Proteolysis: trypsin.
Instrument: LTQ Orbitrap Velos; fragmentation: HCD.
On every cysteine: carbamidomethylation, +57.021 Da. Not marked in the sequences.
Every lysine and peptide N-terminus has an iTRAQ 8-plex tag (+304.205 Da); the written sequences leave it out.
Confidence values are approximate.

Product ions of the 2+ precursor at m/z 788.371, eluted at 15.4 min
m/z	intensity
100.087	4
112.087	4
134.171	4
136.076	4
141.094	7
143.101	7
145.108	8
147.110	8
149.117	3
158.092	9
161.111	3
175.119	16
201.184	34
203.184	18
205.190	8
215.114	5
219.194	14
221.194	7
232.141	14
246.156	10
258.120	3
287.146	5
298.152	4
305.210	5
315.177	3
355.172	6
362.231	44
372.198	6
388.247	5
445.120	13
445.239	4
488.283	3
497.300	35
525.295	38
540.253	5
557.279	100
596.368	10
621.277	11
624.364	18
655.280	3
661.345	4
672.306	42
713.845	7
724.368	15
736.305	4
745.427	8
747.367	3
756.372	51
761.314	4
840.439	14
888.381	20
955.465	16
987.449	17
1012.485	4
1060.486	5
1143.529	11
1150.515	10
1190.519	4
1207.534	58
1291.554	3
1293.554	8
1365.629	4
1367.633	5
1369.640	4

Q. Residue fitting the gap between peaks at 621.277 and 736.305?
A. The residue mass of aspartate (D) is 115.027, which matches the gap of 115.028.

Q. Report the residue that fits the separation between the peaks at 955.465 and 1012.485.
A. The separation is 57.020, consistent with glycine (G) at residue mass 57.021.

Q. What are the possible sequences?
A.
- GYVTDDGQGM(+15.99)GR (almost certain)

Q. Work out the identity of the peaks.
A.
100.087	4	unknown
112.087	4	immonium R-NH3
134.171	4	unknown
136.076	4	immonium Y
141.094	7	unknown
143.101	7	unknown
145.108	8	unknown
147.110	8	unknown
149.117	3	unknown
158.092	9	y1-NH3
161.111	3	unknown
175.119	16	y1
201.184	34	unknown
203.184	18	unknown
205.190	8	unknown
215.114	5	y2-NH3
219.194	14	unknown
221.194	7	unknown
232.141	14	y2
246.156	10	unknown
258.120	3	unknown
287.146	5	unknown
298.152	4	unknown
305.210	5	cleaved tag
315.177	3	y3-CH4SO
355.172	6	unknown
362.231	44	b1
372.198	6	y4-CH4SO
388.247	5	unknown
445.120	13	unknown
445.239	4	unknown
488.283	3	unknown
497.300	35	a2
525.295	38	b2
540.253	5	unknown
557.279	100	y6-CH4SO
596.368	10	a3
621.277	11	y6
624.364	18	b3
655.280	3	unknown
661.345	4	unknown
672.306	42	y7-CH4SO
713.845	7	unknown
724.368	15	unknown
736.305	4	y7
745.427	8	unknown
747.367	3	unknown
756.372	51	parent-CH4SO++
761.314	4	unknown
840.439	14	b5
888.381	20	y9-CH4SO
955.465	16	b6
987.449	17	y10-CH4SO
1012.485	4	b7
1060.486	5	unknown
1143.529	11	unknown
1150.515	10	y11-CH4SO
1190.519	4	unknown
1207.534	58	unknown
1291.554	3	unknown
1293.554	8	unknown
1365.629	4	unknown
1367.633	5	unknown
1369.640	4	unknown

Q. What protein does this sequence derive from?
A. Fragile X messenger ribonucleoprotein 1 (Fmr1, Q80WE1, Rattus norvegicus), residues 438 to 449.

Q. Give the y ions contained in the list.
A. y1, y2, y6 and y7.

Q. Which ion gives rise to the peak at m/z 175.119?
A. m/z 175.119 = y1; the last residue (R), charge 1+.